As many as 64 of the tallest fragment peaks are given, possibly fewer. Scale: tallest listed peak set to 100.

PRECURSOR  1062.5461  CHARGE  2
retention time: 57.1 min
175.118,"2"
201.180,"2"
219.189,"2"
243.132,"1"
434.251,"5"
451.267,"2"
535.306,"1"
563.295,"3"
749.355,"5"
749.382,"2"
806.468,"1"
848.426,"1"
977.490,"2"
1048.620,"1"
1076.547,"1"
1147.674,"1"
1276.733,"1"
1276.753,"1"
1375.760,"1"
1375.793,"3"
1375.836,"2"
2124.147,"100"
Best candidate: [iTRAQ8plex]-EEADVEVLEILELYR
Conf.: near certain, 99%
Chemical formula: C88[13C]7H154N21[15N]O32
Theoretical neutral mass: 2123.1305 Da
Matched intensity: 92%
Backbone bonds with an ion: 9 of 14
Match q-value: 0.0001
From protein: proline--tRNA ligase (Ahy_A06g027203, A0A445CMW9)
Species: Arachis hypogaea
Measured neutral mass: 2123.078 Da
Stretches of unproven order: A3-D4, L8-E9, I10-E12, L13-Y14
Marked peaks:
175.118,"2" [y1]
201.180,"2" [unassigned]
219.189,"2" [unassigned]
243.132,"1" [unassigned]
434.251,"5" [b1]
451.267,"2" [y3]
535.306,"1" [a2]
563.295,"3" [b2]
749.355,"5" [b4]
749.382,"2" [unassigned]
806.468,"1" [y6]
848.426,"1" [b5]
977.490,"2" [b6]
1048.620,"1" [y8]
1076.547,"1" [b7]
1147.674,"1" [y9]
1276.733,"1" [y10]
1276.753,"1" [unassigned]
1375.760,"1" [unassigned]
1375.793,"3" [y11]
1375.836,"2" [unassigned]
2124.147,"100" [prec]

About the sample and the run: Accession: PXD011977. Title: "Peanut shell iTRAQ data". The analysed material came from Arachis hypogaea. Conditions of this sample: run type: fraction series; material: shell; extract: high-pH reversed-phase peptide fraction; itraq channels: mixed treatment conditions. Enzymatic digestion was performed using trypsin. The instrument used was TripleTOF 5600.